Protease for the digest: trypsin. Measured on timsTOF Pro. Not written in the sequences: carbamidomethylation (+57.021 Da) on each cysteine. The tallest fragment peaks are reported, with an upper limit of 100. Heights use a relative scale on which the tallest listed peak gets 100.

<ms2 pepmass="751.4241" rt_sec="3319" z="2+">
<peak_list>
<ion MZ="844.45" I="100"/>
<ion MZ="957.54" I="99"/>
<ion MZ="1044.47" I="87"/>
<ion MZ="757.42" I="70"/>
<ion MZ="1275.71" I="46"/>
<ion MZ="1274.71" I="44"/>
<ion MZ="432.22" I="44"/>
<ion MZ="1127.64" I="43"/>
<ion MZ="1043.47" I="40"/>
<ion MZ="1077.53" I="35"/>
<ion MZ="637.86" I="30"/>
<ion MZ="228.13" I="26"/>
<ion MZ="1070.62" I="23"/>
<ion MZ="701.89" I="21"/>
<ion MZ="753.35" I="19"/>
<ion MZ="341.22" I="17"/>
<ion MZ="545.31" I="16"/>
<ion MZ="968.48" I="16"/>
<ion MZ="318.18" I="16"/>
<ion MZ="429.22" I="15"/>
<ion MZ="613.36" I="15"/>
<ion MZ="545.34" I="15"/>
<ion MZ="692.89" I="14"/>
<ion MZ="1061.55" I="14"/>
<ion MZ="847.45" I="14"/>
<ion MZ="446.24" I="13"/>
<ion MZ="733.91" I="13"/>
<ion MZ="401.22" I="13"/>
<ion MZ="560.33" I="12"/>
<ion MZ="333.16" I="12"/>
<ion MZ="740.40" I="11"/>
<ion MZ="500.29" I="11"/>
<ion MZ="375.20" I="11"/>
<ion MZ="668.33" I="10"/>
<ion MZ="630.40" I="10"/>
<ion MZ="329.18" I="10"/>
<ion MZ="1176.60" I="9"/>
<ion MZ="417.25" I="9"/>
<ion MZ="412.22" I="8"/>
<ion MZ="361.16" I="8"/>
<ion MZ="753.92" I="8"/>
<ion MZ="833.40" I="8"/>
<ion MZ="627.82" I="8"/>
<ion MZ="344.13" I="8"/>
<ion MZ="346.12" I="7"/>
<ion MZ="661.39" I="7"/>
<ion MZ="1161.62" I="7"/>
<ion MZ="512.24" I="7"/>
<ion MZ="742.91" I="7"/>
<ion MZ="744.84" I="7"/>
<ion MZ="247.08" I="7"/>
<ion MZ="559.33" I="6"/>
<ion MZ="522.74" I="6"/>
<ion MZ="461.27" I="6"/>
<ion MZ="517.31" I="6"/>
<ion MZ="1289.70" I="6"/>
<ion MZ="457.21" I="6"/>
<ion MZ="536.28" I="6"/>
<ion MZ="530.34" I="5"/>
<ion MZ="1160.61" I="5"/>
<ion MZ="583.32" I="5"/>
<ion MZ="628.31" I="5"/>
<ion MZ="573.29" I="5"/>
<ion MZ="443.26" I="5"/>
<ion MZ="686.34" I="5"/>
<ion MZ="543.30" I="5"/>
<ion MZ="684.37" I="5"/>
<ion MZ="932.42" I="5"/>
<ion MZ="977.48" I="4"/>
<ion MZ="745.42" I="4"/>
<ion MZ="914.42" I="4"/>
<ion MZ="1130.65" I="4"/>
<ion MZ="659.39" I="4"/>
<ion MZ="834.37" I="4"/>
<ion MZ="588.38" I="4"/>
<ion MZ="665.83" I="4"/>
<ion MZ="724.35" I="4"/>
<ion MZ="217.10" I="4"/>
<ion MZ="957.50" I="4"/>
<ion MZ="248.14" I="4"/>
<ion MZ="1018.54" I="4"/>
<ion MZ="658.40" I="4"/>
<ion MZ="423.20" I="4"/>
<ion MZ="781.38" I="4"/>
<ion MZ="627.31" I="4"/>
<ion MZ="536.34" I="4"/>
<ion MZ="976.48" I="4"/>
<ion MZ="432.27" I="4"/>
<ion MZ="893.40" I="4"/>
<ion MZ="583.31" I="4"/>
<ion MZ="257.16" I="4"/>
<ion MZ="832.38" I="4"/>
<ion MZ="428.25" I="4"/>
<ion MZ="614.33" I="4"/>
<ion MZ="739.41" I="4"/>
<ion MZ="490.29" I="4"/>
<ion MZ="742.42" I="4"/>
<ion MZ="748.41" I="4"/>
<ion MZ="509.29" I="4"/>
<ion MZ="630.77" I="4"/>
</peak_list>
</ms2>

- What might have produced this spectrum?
  1. VQFGILSPDEIKR	99%

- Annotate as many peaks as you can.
  844.45: y(7); 957.54: y(8); 757.42: y(6); 1275.71: y(11) isotope; 1274.71: y(11); 432.22: b(4); 1127.64: y(10); 637.86: y(11)++; 228.13: b(2); 1070.62: y(9); 701.89: y(12)++; 545.31: b(5); 318.18: int FGI; 545.34: y(4); 692.89: y(12)-H2O++; 446.24: int QFGI; 740.40: y(6)-NH3; 375.20: b(3); 742.91: prec-NH3++; 745.42: b(7); 957.50: b(9); 658.40: b(6); 583.31: int PDEIK; 739.41: y(6)-H2O; 742.42: prec-H2O++

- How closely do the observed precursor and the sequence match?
  The calculated m/z is 751.4223, so the error is +2.4 ppm.

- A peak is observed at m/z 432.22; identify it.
  The annotation at m/z 432.22 is b(4), which stands for the first 4 residues (VQFG), charge 1+.

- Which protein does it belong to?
  DNA-directed RNA polymerase subunit (EDS130_LOCUS40686, A0A815QXZ0, Adineta ricciae), residues 21 to 33 (other genes whose proteins hold it: 7).

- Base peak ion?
  m/z 844.45 is identified as y(7), representing the last 7 residues (SPDEIKR), charge 1+.